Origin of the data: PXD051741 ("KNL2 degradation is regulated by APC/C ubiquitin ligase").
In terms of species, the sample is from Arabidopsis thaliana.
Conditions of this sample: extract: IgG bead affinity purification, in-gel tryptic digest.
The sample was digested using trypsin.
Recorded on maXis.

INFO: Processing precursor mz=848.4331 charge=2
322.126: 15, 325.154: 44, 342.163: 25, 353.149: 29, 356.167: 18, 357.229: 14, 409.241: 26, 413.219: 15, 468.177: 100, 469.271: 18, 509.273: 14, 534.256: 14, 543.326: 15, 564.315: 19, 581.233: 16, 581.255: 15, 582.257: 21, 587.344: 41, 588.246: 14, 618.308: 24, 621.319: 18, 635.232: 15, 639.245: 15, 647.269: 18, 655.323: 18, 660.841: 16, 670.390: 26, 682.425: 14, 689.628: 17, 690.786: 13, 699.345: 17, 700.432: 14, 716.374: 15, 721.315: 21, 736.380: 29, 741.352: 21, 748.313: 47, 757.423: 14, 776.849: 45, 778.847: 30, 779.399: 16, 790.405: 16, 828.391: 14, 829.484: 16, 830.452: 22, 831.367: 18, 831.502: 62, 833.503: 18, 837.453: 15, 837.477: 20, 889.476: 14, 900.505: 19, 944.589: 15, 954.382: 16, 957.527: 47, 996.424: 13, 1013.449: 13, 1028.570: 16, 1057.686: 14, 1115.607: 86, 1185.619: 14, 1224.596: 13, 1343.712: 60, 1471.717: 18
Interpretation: [Delta:H(2)C(2)]-YYDLSAQELGELIR
Match confidence: 85%
Share of listed intensity explained: 35% | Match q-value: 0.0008 | Observed mass: 1694.852 Da | Order not fixed by the main ion series: Y1-Y2, G10-R14
Peak assignments: a2 = 325.154, b2 = 353.149, b3 = 468.177, b4 = 581.255, y5 = 587.344, y6-H2O = 682.425, y6 = 700.432, b6-H2O = 721.315, y7 = 829.484, y8 = 957.527, b8 = 996.424, y9 = 1028.570, y10 = 1115.607, y12 = 1343.712